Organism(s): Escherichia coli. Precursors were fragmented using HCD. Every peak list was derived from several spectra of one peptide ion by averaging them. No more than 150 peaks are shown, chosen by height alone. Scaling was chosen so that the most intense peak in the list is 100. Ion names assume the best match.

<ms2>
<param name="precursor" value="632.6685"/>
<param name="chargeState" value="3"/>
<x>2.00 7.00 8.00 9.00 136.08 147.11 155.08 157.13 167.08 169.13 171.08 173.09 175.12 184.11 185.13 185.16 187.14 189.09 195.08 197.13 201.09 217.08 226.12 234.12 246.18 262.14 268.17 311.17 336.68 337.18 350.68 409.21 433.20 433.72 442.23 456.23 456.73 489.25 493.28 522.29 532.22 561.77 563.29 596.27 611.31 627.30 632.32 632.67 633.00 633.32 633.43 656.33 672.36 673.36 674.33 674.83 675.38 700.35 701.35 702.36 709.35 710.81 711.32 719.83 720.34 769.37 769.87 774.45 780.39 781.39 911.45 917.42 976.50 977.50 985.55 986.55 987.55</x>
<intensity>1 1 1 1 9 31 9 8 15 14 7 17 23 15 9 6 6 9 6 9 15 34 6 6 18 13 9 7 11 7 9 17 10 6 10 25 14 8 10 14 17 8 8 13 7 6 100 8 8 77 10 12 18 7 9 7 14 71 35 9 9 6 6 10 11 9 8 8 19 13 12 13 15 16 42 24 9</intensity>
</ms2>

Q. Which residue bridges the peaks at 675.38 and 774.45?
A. Gap of 99.07 observed, consistent with residue mass 99.07 for valine (V).

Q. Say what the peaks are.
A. 147.11 is y1, 246.18 is y2, 311.17 is internal PNV, 350.68 is b6 2+, 456.23 is b8 2+, 456.73 is b8 2+ isotope, 493.28 is y9 2+, 561.77 is b10 2+, 563.29 is b5, 611.31 is b11 2+, 627.30 is internal PNVGC(+57.02)V, 632.67 is precursor 3+, 633.00 is precursor 3+ isotope, 672.36 is a6, 673.36 is a6 isotope, 675.38 is y6, 700.35 is b6, 701.35 is b6 isotope, 702.36 is b6 2nd isotope, 719.83 is b13 2+, 720.34 is b13 2+ isotope, 769.37 is b14 2+, 769.87 is b14 2+ isotope, 774.45 is y7, 911.45 is b8, 985.55 is y9, 986.55 is y9 isotope, 987.55 is y9 2nd isotope

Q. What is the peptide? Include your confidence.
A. GRFTTHPNPNVGC(+57.02)VIVK (confident)

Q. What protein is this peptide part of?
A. Riboflavin biosynthesis protein RibD (ribD, P25539), residues 17 to 33.

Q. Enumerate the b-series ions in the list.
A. b5, b6, b8, b10, b11, b13 and b14.

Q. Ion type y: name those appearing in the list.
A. y1, y2, y6, y7 and y9.